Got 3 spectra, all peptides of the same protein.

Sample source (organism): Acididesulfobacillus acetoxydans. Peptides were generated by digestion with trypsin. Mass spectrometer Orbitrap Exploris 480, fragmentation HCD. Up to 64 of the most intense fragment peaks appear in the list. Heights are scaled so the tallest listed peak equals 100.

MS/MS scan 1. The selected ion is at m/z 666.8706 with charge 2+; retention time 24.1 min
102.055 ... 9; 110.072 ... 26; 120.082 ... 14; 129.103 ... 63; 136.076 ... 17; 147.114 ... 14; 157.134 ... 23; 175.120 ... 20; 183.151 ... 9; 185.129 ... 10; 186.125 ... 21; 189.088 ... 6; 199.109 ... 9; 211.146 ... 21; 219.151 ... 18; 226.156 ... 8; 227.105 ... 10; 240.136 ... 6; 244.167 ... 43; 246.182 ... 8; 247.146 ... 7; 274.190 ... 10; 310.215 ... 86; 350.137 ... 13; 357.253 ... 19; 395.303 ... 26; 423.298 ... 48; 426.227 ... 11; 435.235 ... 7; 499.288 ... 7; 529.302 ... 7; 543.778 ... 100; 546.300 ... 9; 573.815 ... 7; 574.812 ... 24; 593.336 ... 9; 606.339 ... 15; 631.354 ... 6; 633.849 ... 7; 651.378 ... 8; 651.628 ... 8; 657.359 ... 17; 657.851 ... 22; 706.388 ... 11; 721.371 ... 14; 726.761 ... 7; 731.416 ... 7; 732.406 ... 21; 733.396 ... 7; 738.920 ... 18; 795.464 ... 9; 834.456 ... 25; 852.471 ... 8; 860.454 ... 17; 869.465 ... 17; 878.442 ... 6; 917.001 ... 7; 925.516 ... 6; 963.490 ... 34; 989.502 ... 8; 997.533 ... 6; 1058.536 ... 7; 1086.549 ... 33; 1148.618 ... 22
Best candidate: AIGKELDGLNFR
Estimated confidence: 0.99
Ion assignments:
175.120  y1+ +R
606.339  y5+
721.371  y6+ +D
834.456  y7+ +L
963.490  y8+ +E
546.300  y9++ +K
1148.618  y10+ +G
574.812  y10++
631.354  y11++ +I
185.129  b2+ +AI
499.288  b5+ +GKE
157.134  a2+
102.055  immonium E
120.082  immonium F

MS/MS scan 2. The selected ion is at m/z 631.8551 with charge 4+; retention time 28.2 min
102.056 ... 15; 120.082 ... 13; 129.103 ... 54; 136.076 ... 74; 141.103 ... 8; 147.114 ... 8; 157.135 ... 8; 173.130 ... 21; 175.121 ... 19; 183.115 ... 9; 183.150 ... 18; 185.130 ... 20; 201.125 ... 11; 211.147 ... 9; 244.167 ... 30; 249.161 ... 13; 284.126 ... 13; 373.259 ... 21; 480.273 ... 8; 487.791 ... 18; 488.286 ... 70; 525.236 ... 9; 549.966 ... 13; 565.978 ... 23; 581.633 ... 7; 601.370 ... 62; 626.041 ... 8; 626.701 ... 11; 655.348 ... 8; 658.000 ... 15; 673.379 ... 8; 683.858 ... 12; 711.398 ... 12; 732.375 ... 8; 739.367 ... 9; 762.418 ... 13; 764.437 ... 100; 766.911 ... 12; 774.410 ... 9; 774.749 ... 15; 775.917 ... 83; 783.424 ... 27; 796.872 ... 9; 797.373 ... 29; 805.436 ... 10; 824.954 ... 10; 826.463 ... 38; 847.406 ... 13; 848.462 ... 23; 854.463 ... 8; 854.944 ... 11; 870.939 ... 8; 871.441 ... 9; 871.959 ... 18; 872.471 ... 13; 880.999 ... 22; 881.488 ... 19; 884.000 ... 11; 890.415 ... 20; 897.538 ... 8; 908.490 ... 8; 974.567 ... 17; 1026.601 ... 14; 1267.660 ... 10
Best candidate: IAVLDRTKEPGSPGEPLYLDVVR
Estimated confidence: 0.99
Ion assignments:
175.121  y1+ +R
373.259  y3+ +VV
488.286  y4+ +D
601.370  y5+ +L
764.437  y6+ +Y
974.567  y8+ +PL
487.791  y8++
185.130  b2+ +IA
1026.601  b9+
711.398  b14++
775.917  b15++ +E
549.966  b16+++ +P
766.911  b15-H2O++
872.471  b17-NH3++
157.135  a2+
183.150  int. PL-CO
211.147  int. PL
284.126  int. EPG
525.236  int. PGSPGE
102.056  immonium E
136.076  immonium Y

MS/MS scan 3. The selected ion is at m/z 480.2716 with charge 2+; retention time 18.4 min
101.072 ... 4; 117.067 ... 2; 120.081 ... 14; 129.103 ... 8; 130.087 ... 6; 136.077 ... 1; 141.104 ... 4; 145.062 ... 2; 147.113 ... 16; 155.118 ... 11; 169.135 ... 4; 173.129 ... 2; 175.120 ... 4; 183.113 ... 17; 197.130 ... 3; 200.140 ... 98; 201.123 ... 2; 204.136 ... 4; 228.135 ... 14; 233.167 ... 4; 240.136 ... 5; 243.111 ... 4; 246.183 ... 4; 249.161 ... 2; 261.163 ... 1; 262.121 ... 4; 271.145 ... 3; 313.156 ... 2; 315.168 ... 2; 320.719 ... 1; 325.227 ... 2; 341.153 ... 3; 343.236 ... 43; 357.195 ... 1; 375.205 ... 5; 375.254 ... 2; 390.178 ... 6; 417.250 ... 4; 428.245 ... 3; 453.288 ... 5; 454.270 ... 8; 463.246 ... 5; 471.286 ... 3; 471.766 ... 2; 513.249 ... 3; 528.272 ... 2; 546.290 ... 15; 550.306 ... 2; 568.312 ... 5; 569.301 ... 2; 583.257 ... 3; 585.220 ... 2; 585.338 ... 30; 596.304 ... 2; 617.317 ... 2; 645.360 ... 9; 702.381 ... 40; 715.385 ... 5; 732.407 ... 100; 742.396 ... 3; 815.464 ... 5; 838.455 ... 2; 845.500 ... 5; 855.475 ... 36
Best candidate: NLFNQPVK
Estimated confidence: 0.99
Ion assignments:
147.113  y1+ +K
246.183  y2+ +V
343.236  y3+ +P
585.338  y5+ +NQ
732.407  y6+ +F
228.135  b2+ +NL
375.205  b3+ +F
129.103  y1-H2O+
130.087  y1-NH3+
325.227  y3-H2O+
454.270  y4-NH3+
568.312  y5-NH3+
715.385  y6-NH3+
357.195  b3-H2O+
200.140  a2+
169.135  int. PV-CO
197.130  int. PV
233.167  int. LF-CO
243.111  int. NQ
261.163  int. LF
262.121  int. FN
390.178  int. FNQ
101.072  immonium Q
120.081  immonium F
Probably co-isolated: GSLGVELER (2+), giving b2+ 145.062, y1+ 175.120, b4+ 315.168, y3+ 417.250, y4+ 546.290, y5+ 645.360, y6+ 702.381, y7+ 815.464

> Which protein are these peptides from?
Pyruvate:ferredoxin oxidoreductase (DEACI_1074, A0A8S0WWS8).

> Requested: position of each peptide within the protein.
NLFNQPVK (50-57), IAVLDRTKEPGSPGEPLYLDVVR (324-346), AIGKELDGLNFR (728-739).

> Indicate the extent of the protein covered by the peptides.
4% of the protein: 43 of 1179 residues.